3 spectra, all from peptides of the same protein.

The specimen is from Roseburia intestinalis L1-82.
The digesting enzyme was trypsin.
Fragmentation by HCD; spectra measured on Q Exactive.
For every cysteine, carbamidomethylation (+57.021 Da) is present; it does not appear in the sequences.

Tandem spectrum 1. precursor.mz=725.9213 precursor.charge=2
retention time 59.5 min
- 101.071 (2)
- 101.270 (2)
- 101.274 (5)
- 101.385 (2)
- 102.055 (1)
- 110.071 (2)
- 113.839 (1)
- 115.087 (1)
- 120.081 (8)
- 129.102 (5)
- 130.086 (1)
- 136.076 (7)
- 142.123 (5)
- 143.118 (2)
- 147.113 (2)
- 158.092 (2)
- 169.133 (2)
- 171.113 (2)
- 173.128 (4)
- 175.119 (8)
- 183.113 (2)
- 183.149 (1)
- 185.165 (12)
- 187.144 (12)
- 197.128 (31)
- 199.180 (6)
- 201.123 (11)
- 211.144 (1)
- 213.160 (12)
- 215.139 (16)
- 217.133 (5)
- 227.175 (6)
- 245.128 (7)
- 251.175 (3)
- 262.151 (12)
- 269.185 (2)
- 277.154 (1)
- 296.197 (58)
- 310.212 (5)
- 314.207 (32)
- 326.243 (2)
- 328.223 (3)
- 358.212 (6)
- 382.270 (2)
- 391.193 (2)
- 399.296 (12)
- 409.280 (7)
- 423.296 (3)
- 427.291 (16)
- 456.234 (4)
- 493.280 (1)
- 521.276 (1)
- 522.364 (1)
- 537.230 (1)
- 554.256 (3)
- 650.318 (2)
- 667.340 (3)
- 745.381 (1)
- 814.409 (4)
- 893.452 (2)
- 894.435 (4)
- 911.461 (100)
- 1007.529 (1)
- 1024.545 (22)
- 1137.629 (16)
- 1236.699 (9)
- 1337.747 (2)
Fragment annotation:
y1 175.12
y2 262.15
y3 391.19
y4 554.26
y5 667.34
y6 814.41
y7 911.46
y7(2+) 456.23
y8 1024.55
y9 1137.63
y10 1236.70
y11 1337.75
b2 215.14
b3 314.21
b4 427.29
y1-NH3 158.09
y4-NH3 537.23
y5-NH3 650.32
y7-H2O 893.45
y7-NH3 894.44
b2-H2O 197.13
b3-H2O 296.20
b4-H2O 409.28
b5-H2O 522.36
a2 187.14
a4 399.30
int TV-CO 173.13
int TV-H2O 183.11
int IP-CO 183.15
int VI-CO 185.17
int II-CO 199.18
int TV 201.12
int IP 211.14
int VI 213.16
int PF-CO 217.13
int II 227.18
int PF 245.13
int LY 277.15
int VII 326.24
int IPF 358.21
int VIIP 423.30
int PFLY 521.28
imm(E) 102.06
imm(F) 120.08
imm(Y) 136.08
Best match: ITVIIPFLYESR (very strong, 99%)

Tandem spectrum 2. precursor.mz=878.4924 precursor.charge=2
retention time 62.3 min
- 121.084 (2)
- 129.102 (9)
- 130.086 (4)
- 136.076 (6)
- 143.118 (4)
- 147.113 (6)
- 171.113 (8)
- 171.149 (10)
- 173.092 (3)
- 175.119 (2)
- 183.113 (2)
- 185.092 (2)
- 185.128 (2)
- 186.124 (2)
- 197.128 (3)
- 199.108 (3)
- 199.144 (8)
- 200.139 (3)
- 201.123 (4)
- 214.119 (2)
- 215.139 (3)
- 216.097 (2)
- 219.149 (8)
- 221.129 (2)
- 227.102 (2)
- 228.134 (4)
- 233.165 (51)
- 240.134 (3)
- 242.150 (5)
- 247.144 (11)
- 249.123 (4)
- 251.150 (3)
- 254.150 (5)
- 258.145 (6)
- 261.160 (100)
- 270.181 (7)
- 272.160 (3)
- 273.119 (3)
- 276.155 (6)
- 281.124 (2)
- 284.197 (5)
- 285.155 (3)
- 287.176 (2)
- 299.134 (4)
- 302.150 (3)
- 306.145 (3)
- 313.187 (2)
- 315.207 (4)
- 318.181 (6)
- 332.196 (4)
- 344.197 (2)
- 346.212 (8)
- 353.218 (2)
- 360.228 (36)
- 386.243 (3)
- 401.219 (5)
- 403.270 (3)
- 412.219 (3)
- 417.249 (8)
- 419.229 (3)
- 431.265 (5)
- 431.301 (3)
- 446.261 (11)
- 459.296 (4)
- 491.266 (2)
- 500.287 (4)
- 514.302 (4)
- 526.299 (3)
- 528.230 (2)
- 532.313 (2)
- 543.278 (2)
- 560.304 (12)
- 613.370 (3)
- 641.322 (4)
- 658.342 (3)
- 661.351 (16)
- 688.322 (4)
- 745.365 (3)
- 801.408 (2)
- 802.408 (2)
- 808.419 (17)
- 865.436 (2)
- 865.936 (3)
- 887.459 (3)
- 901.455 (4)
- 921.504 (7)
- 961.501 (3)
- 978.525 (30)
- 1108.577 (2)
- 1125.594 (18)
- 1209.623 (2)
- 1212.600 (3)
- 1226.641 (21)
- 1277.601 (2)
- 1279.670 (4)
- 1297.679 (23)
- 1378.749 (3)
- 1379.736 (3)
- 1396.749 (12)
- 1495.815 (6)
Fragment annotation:
y1 147.11
y2 276.16
y4 446.26
y5 560.30
y6 661.35
y7 808.42
y8 921.50
y9 978.53
y10 1125.59
y11 1226.64
y12 1297.68
y13 1396.75
y14 1495.82
b2 261.16
b3 360.23
b4 459.30
y1-H2O 129.10
y1-NH3 130.09
y2-H2O 258.15
y5-NH3 543.28
y9-NH3 961.50
y10-NH3 1108.58
y11-NH3 1209.62
y12-H2O 1279.67
b6-H2O 613.37
a2 233.17
a4 431.30
int VA-CO 143.12
int VA 171.11
int VV-CO 171.15
int AT 173.09
int VV 199.14
int TN 216.10
int FV-CO 219.15
int TF-CO 221.13
int FV 247.14
int TF 249.12
int VAT-H2O 254.15
int VVA 270.18
int VAT 272.16
int TNG 273.12
int NGL 285.16
int TFG 306.15
int FGL 318.18
int FVV 346.21
int FVVA 417.25
int VATF 419.23
Best match: IFVVATFGLFTNGLEK (very strong, 99%)

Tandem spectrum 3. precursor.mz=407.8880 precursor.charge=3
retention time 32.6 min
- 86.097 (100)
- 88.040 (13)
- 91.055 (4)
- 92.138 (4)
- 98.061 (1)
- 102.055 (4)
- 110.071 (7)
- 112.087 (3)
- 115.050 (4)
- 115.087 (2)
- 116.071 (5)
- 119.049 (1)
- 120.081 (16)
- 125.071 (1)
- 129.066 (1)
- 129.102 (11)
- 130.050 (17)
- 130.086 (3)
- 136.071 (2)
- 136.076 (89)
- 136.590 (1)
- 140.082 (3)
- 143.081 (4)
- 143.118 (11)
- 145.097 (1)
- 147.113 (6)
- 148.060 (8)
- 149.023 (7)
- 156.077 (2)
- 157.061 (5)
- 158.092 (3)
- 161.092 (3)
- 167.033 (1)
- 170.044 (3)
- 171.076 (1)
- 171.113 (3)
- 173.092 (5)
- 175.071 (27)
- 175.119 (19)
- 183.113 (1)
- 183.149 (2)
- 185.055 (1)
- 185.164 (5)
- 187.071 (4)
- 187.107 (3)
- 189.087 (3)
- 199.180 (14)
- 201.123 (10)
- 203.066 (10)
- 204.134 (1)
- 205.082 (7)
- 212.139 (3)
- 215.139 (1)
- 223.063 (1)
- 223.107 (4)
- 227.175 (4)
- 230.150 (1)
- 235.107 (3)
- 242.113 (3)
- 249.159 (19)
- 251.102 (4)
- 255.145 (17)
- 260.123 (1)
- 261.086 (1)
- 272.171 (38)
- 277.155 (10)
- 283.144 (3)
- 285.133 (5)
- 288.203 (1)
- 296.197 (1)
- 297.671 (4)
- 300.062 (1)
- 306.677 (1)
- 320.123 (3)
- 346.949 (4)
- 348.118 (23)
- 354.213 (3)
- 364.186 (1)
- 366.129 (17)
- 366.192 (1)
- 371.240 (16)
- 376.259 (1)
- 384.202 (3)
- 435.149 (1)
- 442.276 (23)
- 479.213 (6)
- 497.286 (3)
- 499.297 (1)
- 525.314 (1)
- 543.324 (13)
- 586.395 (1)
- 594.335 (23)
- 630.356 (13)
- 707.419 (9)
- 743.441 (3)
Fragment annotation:
y1 175.12
y2 272.17
y2(2+) 136.59
y3 371.24
y4 442.28
y5 543.32
y6 630.36
y7 743.44
b2 203.07
b3 366.13
b4 479.21
y1-NH3 158.09
y2-NH3 255.15
y3-NH3 354.21
y5-H2O 525.31
y6-H2O(2+) 306.68
b2-H2O 185.06
b3-H2O 348.12
a1 88.04
a2 175.07
int AV-CO 143.12
int TA-CO 145.10
int ST-CO 161.09
int ST-H2O 171.08
int AV 171.11
int TA 173.09
int IS-H2O 183.11
int ST 189.09
int II-CO 199.18
int IS 201.12
int SY-CO 223.11
int II 227.18
int STA-H2O 242.11
int YI-CO 249.16
int SY 251.10
int STA 260.12
int YI 277.16
int SYI 364.19
imm(L/I) 86.10
imm(R-NH3) 112.09
imm(Y) 136.08
Best match: DSYIISTAVPR (very strong, 99%)

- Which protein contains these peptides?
  ribose-phosphate diphosphokinase (prs, C7G8B8).

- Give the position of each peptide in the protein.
  DSYIISTAVPR (58-68), ITVIIPFLYESR (132-143), IFVVATFGLFTNGLEK (302-317).

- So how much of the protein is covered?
  They account for 39 of the protein's 392 residues (10%).